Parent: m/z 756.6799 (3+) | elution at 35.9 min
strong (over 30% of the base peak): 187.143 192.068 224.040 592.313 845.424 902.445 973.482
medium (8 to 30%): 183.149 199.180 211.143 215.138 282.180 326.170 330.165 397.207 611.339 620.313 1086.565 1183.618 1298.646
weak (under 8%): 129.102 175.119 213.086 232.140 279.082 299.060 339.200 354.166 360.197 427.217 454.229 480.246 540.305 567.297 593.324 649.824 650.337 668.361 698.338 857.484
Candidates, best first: {"IISTGNDGEEDYYLMHSPAR": "60%"}
Neutral mass: 2267.018 Da
Ions assigned:
y1 175.12
a2 199.18
y7-H2O^2 397.21
y5 567.30
y6 698.34

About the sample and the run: For digestion, trypsin was used. Tandem mass spectra were obtained on Q Exactive HF.